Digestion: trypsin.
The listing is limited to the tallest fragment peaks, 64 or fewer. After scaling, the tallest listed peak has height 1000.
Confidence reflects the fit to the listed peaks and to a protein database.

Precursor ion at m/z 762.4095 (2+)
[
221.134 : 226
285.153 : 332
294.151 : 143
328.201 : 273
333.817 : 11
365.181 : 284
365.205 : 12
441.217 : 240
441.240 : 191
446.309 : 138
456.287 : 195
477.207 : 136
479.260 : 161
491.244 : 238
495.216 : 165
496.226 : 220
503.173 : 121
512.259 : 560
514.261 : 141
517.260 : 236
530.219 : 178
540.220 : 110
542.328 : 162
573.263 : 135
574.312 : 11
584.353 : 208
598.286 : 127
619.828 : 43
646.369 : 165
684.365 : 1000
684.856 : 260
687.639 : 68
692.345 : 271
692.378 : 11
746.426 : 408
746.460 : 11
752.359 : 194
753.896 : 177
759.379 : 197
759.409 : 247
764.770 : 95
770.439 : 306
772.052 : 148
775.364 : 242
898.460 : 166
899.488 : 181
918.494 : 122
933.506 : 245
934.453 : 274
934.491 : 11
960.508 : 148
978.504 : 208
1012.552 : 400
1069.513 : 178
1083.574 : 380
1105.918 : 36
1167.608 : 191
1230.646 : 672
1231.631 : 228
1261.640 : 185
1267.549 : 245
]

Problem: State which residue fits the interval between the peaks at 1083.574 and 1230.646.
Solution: Subtraction gives 147.072, which matches the residue mass of phenylalanine (F) (147.068).

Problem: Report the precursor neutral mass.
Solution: The m/z less the proton mass (1.00728), all multiplied by 2, is 1522.804 Da.

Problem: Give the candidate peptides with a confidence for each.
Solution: (cam)-VHFANQSVQPLAR
Match probability: 85%

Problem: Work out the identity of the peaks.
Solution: 456.287 y4, 584.353 y5, 770.439 y7, 1012.552 y9, 1083.574 y10, 1230.646 y11, 684.365 y12++, 294.151 b2, 441.217 b3, 512.259 b4, 441.240 y8-NH3++, 1261.640 b11-NH3, 753.896 prec-NH3++

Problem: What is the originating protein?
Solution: Cilia- and flagella-associated protein 36 (Cfap36, Q8C6E0), residues 217 to 229.

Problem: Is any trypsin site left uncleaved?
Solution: No.

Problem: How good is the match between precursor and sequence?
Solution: The computed m/z is 762.4075; the error is therefore +2.6 ppm.